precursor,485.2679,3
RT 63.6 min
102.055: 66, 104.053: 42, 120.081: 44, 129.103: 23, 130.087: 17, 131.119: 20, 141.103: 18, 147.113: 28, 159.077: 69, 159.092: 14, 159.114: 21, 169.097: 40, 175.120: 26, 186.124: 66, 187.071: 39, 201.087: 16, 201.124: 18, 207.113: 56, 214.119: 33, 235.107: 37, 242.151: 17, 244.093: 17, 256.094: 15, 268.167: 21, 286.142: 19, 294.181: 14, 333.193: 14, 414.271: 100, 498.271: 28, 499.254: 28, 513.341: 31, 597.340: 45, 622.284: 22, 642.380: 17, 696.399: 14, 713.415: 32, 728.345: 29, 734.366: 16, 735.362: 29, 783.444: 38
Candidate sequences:
  NVGLDIEAEVPAVK - almost certain
PTMs: none | Elemental formula: C64H108N16O22 | Calculated monoisotopic mass: 1452.7824 Da | Precursor mass error: -0.4 ppm | Matched intensity: 42% | Cleavages seen: 8 of 13 | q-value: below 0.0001 | Residues whose order the peaks leave open: N1-V2, G3-D5, I6-E7, A12-V13
Peak annotations: immonium E at 102.055 | y1-H2O at 129.103 | y1-NH3 at 130.087 | y1 at 147.113 | y3^2+ at 159.114 | a2 at 186.124 | b2 at 214.119 | int. VPA at 268.167 | int. GLD at 286.142 | y4 at 414.271 | b5 at 499.254 | y5 at 513.341 | y6 at 642.380 | y7-NH3 at 696.399 | y7 at 713.415

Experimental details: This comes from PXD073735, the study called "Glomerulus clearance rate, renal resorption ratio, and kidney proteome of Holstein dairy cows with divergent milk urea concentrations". The sample derives from Bos taurus. The sample: strain: German Holstein; material: kidney cortex and medulla; medium: total mixed ration, 15% crude protein. For digestion, trypsin was used. MS/MS acquired on Q Exactive HF.